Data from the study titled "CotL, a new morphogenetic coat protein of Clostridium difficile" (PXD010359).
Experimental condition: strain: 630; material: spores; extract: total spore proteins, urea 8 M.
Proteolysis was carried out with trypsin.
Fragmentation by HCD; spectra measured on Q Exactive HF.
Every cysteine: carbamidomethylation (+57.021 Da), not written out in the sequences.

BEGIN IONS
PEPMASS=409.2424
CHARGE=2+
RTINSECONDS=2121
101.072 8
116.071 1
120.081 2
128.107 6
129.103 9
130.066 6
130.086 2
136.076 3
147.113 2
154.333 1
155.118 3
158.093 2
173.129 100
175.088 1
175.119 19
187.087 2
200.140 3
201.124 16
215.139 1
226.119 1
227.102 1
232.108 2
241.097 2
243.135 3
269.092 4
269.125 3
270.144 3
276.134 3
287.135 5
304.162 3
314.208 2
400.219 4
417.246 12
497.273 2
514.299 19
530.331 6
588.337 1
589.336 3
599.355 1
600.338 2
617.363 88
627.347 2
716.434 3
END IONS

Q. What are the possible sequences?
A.
  TVSIIER (0.99)

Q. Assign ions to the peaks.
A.
158.093 y1-NH3
173.129 a2
175.119 y1
201.124 b2
215.139 internal IE-CO
243.135 internal IE
270.144 b3-H2O
287.135 y2-NH3
304.162 y2
314.208 internal SII
400.219 y3-NH3
417.246 y3
530.331 y4
599.355 y5-H2O
600.338 y5-NH3
617.363 y5
716.434 y6

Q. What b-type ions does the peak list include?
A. b2.